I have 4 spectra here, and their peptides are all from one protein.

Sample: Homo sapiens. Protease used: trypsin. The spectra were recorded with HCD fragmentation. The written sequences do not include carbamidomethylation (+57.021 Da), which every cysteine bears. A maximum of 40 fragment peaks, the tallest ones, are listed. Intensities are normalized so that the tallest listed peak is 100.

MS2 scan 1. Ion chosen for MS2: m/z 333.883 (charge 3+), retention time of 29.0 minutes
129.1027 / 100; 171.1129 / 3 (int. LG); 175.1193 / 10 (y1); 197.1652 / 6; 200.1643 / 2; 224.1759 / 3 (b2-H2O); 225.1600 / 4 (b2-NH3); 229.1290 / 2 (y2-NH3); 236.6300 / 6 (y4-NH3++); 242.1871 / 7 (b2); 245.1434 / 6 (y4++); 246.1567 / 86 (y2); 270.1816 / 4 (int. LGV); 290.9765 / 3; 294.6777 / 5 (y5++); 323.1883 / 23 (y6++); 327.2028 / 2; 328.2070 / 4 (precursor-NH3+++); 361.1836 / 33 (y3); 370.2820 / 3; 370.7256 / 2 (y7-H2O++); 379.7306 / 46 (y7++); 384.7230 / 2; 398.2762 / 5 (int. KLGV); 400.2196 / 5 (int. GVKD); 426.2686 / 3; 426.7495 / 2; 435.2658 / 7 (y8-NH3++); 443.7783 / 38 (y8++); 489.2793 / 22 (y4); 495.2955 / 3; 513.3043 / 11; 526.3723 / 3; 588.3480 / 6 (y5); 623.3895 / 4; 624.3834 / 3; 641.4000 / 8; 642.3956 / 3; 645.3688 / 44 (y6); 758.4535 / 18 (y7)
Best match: LKLGVKDAR (firm, 99%)

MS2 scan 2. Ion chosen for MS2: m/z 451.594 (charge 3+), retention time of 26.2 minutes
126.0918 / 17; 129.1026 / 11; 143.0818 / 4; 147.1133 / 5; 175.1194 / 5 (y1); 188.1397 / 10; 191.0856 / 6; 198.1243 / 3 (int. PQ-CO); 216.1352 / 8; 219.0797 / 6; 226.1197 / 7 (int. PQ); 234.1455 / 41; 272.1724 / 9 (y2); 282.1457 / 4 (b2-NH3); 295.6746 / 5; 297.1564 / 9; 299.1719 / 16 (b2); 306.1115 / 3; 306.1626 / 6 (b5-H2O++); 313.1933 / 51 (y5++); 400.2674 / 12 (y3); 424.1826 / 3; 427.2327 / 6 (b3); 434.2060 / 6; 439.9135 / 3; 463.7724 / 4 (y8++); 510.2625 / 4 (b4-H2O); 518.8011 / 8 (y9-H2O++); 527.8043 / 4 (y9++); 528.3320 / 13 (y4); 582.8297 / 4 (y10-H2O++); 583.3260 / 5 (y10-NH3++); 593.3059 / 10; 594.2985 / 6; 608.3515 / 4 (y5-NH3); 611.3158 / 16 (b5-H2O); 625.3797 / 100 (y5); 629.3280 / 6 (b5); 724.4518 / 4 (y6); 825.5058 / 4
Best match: [Acetyl]-KQQTTVPQKPR (firm, 99%)

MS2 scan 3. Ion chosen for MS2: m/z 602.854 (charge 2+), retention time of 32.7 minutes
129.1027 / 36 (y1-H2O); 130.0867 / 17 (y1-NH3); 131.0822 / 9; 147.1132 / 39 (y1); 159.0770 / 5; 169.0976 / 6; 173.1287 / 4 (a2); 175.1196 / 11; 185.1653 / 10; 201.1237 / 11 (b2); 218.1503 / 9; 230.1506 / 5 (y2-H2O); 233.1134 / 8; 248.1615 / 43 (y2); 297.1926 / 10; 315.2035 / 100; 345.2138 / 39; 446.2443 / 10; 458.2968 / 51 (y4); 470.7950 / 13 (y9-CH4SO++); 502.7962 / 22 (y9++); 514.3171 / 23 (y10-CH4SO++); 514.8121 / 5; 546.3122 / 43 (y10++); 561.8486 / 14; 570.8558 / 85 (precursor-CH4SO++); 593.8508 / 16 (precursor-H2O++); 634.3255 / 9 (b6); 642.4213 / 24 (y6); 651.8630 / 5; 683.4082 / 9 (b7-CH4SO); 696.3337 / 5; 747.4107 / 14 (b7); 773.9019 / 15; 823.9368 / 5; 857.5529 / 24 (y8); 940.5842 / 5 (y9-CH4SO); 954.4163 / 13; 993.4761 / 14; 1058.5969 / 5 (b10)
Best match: LSM[Oxidation]SKALPLTK (firm, 99%)

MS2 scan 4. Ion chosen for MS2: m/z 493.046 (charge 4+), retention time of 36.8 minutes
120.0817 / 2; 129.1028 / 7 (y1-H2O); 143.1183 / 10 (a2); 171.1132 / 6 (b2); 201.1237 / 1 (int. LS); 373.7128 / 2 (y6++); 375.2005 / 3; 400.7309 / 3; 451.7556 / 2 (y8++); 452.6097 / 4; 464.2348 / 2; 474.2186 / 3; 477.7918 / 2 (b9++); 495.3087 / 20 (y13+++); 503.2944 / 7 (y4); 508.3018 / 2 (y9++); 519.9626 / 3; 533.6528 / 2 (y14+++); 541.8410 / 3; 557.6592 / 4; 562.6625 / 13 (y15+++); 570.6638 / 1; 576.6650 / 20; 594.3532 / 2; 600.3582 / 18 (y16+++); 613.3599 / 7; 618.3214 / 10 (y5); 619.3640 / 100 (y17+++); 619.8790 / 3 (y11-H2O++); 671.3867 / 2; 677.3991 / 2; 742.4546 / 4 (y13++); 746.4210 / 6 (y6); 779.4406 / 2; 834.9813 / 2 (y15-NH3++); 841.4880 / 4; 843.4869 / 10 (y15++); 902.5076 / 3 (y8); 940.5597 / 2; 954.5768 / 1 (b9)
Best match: IGLSDARLKLGVKDAREK (firm, 99%)

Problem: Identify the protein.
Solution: Polymerase delta-interacting protein 3 (POLDIP3, Q9BY77).

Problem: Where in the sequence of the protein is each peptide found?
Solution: IGLSDARLKLGVKDAREK (60-77), LKLGVKDAR (67-75), KQQTTVPQKPR (102-112), LSMSKALPLTK (219-229).

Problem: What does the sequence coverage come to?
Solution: A total of 40 of 421 residues (10%).